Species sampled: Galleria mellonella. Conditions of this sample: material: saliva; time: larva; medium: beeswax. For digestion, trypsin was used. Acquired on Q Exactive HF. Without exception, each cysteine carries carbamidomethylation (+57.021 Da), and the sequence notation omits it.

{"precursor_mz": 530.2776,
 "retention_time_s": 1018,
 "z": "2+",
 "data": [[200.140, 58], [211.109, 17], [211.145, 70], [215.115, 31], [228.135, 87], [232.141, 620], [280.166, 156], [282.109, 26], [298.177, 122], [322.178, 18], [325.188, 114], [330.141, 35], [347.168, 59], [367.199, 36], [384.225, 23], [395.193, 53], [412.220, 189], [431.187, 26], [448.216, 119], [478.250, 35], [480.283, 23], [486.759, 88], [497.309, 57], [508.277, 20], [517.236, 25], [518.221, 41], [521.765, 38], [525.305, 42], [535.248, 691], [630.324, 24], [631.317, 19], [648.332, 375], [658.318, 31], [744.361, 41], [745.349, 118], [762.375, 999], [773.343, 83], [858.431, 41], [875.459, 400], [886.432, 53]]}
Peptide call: SPINISTDGR
Posterior probability: 0.99
Competing matches: nothing close
PTMs: none
Elemental formula: C43H74N14O17
Monoisotopic mass: 1058.5356 Da
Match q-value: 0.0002
Stretches of unproven order: G9-R10
Matched peaks: {"232.141": "y2+", "347.168": "y3+", "448.216": "y4+", "535.248": "y5+", "648.332": "y6+", "762.375": "y7+", "875.459": "y8+", "486.759": "y9++", "298.177": "b3+", "412.220": "b4+", "525.305": "b5+", "215.115": "y2-NH3+", "330.141": "y3-NH3+", "431.187": "y4-NH3+", "517.236": "y5-H2O+", "518.221": "y5-NH3+", "630.324": "y6-H2O+", "744.361": "y7-H2O+", "745.349": "y7-NH3+", "858.431": "y8-NH3+", "478.250": "y9-NH3++", "280.166": "b3-H2O+", "395.193": "b4-NH3+", "508.277": "b5-NH3+", "384.225": "a4+", "497.309": "a5+", "521.765": "prec-NH3++", "200.140": "internal IN-CO", "211.145": "internal PI", "228.135": "internal IN", "325.188": "internal PIN"}